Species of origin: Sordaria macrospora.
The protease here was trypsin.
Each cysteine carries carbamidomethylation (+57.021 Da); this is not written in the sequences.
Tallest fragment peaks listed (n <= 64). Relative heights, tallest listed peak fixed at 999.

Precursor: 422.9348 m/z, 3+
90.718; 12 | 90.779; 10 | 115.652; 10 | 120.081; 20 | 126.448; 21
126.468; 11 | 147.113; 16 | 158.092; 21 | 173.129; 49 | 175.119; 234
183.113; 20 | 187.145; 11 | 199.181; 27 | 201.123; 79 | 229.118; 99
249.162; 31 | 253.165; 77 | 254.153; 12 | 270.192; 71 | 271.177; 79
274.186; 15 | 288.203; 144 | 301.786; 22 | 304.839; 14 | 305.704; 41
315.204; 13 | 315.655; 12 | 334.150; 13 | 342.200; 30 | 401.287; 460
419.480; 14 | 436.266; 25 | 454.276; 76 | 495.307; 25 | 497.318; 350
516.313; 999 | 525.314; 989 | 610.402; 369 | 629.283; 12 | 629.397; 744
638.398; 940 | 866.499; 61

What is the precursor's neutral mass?
Evaluating 3 × (m/z − 1.00728) gives 1265.783 Da.

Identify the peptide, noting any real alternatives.
IRPSAILDILR
Match confidence: 0.99

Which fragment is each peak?
  175.119 y1 +R
  288.203 y2 +L
  401.287 y3 +I
  516.313 y4 +D
  629.397 y5 +L
  315.204 y5(2+)
  270.192 b2 +IR
  454.276 b4 +PS
  525.314 b5 +A
  638.398 b6 +I
  158.092 y1-NH3
  271.177 y2-NH3
  253.165 b2-NH3
  436.266 b4-H2O
  254.153 b5-H2O(2+)
  497.318 a5
  610.402 a6
  201.123 internal LD-CO
  229.118 internal LD
  342.200 internal ILD

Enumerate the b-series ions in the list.
b2, b4, b5 and b6.

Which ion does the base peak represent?
The signal at m/z 516.313 is annotated y4: the last 4 residues (DILR), charge 1+.

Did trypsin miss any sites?
Count: 0.

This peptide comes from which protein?
Cytoplasmic tRNA 2-thiolation protein 1 (NCS6, A0A8S8ZIL6), residues 255 to 265.